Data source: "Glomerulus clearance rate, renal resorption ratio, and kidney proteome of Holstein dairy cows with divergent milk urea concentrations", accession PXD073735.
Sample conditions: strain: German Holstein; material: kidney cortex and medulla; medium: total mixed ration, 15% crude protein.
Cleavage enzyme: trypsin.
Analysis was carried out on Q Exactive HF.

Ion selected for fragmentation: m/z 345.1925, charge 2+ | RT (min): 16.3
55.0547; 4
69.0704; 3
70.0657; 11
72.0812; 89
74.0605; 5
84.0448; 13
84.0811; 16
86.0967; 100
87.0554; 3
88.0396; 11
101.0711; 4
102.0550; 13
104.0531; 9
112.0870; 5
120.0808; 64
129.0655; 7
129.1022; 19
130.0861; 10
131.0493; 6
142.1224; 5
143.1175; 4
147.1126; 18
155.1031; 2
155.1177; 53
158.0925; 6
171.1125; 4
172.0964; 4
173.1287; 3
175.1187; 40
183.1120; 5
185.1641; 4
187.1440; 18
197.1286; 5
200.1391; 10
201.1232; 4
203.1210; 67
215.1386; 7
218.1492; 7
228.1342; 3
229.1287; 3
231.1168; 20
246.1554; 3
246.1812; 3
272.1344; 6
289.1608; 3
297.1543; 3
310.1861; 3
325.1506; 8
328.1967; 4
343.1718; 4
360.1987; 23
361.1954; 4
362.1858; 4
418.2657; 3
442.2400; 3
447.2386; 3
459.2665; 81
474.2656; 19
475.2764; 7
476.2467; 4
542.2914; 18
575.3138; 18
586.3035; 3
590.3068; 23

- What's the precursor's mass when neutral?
  The neutral mass is 688.370 Da, from (m/z − 1.00728) × 2.

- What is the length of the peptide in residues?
  It contains 7 residues.

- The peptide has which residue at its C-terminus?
  Arginine (R)

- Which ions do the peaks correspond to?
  {"y1 +R": 175.1187, "y2 +A": 246.1554, "y5 +AAA": 459.2665, "y6 +M": 590.3068, "b2 +VM": 231.1168, "y1-NH3": 158.0925, "y2-NH3": 229.1287, "y5-NH3": 442.2400, "a2": 203.1210, "imm V": 72.0812, "imm M": 104.0531, "imm R-NH3": 112.0870}

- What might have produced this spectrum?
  {"VMAAAAR": "85%"}

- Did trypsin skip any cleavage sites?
  No missed cleavages.

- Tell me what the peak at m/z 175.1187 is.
  At m/z 175.1187: y1, corresponding to the last residue (R), charge 1+.

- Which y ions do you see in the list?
  y1, y2, y5 and y6.